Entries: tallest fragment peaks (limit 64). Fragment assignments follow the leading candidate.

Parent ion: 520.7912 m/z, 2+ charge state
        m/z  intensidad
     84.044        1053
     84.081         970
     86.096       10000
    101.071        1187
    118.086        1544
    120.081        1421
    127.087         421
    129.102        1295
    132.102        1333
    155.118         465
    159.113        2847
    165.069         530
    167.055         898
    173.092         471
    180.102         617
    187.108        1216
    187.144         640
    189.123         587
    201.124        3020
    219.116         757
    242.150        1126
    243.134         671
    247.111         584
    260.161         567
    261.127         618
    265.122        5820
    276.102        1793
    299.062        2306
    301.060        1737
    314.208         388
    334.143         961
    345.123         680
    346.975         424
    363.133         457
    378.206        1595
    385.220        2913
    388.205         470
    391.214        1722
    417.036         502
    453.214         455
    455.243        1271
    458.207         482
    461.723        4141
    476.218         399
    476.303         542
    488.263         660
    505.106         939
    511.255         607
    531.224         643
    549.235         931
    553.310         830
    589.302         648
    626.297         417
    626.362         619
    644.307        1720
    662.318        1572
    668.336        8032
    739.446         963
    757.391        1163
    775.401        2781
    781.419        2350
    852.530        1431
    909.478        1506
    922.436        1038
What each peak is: 132.102 y1 +L | 260.161 y2 +Q | 385.220 b3 +RLD | 553.310 b5 +PA | 668.336 b6 +D | 781.419 b7 +L | 391.214 b7++ | 909.478 b8 +Q | 455.243 b8++ | 242.150 y2-H2O | 243.134 y2-NH3 | 84.044 imm(Q-NH3) | 86.096 imm(L/I) | 101.071 imm(Q)
Candidates, best first:
* RLDPADLQL - 99%
Theoretical neutral mass: 1039.5662 Da; From protein: Vacuolar fusion protein MON1 homolog B (MON1B, Q7L1V2); Organism: Homo sapiens; Precursor neutral mass: 1039.568 Da; Order taken from the database: R1-D3, P4-A5

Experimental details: The sample was taken from Homo sapiens. Sample conditions: run type: fraction series; strain: SK-N-MC expressing HLA-A*02:01; material: cells; health: Ewing sarcoma; treatment: interferon gamma; dose: 100 IU/mL; time: 24 h; extract: HLA class I peptides (bb7.2 immunoprecipitation); fraction: 3. Measurement was carried out with no protease digestion. The fragmentation method was HCD, and the measurements were made on Orbitrap Fusion.